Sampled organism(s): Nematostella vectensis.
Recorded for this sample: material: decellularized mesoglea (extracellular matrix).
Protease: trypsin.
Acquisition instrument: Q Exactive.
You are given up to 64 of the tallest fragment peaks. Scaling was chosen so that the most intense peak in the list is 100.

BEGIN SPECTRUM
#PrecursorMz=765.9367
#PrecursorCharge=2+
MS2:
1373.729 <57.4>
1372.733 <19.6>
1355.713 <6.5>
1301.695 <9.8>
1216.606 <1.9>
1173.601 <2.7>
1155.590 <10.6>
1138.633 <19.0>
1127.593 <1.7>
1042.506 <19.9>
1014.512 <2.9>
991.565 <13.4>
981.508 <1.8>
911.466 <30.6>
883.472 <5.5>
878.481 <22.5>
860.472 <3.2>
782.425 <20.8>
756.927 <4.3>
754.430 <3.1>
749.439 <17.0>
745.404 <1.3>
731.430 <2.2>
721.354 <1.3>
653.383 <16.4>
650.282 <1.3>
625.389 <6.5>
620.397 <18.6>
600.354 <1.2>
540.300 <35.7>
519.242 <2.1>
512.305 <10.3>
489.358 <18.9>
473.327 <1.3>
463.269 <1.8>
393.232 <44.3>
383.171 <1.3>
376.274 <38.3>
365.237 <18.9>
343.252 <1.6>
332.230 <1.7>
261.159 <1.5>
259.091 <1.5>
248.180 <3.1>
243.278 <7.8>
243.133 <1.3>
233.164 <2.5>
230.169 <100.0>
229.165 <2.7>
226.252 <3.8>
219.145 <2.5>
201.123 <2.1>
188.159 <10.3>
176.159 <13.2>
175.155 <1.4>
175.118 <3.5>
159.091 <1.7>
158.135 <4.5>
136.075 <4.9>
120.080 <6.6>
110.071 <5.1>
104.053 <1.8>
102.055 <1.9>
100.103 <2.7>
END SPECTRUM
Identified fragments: 376.274 y1 +K(+229.16) | 489.358 y2 +L | 620.397 y3 +M | 749.439 y4 +E | 878.481 y5 +E | 991.565 y6 +I | 1138.633 y7 +F | 393.232 b1 +(+229.16)-Y | 540.300 b2 +F | 653.383 b3 +I | 782.425 b4 +E | 911.466 b5 +E | 1042.506 b6 +M | 1155.590 b7 +L | 731.430 y4-H2O | 860.472 y5-H2O | 365.237 a1 | 512.305 a2 | 625.389 a3 | 754.430 a4 | 883.472 a5 | 1014.512 a6 | 1127.593 a7 | 756.927 parent-H2O²⁺ | 233.164 internal FI-CO | 243.133 internal IE | 259.091 internal EE | 261.159 internal FI | 519.242 internal FIEE | 102.055 immonium E | 104.053 immonium M | 120.080 immonium F | 136.075 immonium Y | 230.169 cleaved tag
Candidate: (+229.16)-YFIEEMLK(+229.16) (confidence 99%)
Modifications: a TMT 6/10/11-plex tag on the N-terminus and a TMT 6/10/11-plex tag on K8; Formula: C67[13C]8H117N11[15N]2O18S; Precursor error: +1.2 ppm; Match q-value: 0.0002; Taxon: Nematostella vectensis; Precursor neutral mass: 1529.859 Da; Stretches of unproven order: none